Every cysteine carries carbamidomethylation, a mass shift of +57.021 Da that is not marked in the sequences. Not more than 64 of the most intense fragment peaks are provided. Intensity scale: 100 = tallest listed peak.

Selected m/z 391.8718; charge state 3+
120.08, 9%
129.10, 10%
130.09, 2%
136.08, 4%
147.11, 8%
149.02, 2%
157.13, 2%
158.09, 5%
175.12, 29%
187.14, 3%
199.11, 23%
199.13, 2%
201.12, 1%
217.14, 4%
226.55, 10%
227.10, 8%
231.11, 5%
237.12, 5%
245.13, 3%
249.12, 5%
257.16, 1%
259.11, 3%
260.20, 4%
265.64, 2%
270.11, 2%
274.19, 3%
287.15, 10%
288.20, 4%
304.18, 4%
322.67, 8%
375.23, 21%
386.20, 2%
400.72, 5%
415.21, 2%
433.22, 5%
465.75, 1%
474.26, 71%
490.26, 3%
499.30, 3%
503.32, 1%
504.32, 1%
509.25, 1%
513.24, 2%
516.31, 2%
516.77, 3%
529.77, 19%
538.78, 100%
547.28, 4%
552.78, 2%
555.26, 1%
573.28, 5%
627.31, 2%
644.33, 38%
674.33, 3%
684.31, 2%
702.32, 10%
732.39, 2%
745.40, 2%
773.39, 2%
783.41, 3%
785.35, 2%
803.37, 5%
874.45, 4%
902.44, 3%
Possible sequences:
- PEFRPGDTVR, secure
Elemental formula: C51H80N16O16 | Precursor mass error: -0.2 ppm | Explained intensity: 73% | Bond coverage: 9 of 9 | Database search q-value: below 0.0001 | Protein match: Large ribosomal subunit protein bL19 (rplS, H9UBZ5) | Protein's organism: Fervidobacterium pennivorans | Residues the ladder does not order: none
Peak annotations:
120.08, 9% "imm F"
129.10, 10% "?"
130.09, 2% "?"
136.08, 4% "?"
147.11, 8% "?"
149.02, 2% "?"
157.13, 2% "?"
158.09, 5% "y1-17"
175.12, 29% "y1"
187.14, 3% "?"
199.11, 23% "a2"
199.13, 2% "?"
201.12, 1% "TV internal"
217.14, 4% "?"
226.55, 10% "?"
227.10, 8% "b2"
231.11, 5% "?"
237.12, 5% "y4-17(2+)"
245.13, 3% "?"
249.12, 5% "?"
257.16, 1% "y2-17"
259.11, 3% "?"
260.20, 4% "?"
265.64, 2% "b4(2+)"
270.11, 2% "PGD internal"
274.19, 3% "y2"
287.15, 10% "?"
288.20, 4% "?"
304.18, 4% "FR internal"
322.67, 8% "y6(2+)"
375.23, 21% "y3"
386.20, 2% "?"
400.72, 5% "y7(2+)"
415.21, 2% "EFR-18 internal"
433.22, 5% "EFR internal"
465.75, 1% "y8-17(2+)"
474.26, 71% "y8(2+)"
490.26, 3% "y4"
499.30, 3% "?"
503.32, 1% "?"
504.32, 1% "?"
509.25, 1% "?"
513.24, 2% "b4-17"
516.31, 2% "?"
516.77, 3% "?"
529.77, 19% "y9-18(2+)"
538.78, 100% "y9(2+)"
547.28, 4% "y5"
552.78, 2% "?"
555.26, 1% "?"
573.28, 5% "?"
627.31, 2% "y6-17"
644.33, 38% "y6"
674.33, 3% "?"
684.31, 2% "?"
702.32, 10% "?"
732.39, 2% "?"
745.40, 2% "?"
773.39, 2% "?"
783.41, 3% "y7-17"
785.35, 2% "?"
803.37, 5% "?"
874.45, 4% "?"
902.44, 3% "?"

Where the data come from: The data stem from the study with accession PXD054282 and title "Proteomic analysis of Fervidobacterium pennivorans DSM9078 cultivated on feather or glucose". This one is from Fervidobacterium pennivorans DSM 9078. Sample conditions: strain: DSM 9078; genome: CP003260. Protease used: trypsin. What were the spectra measured on? Orbitrap Exploris 480.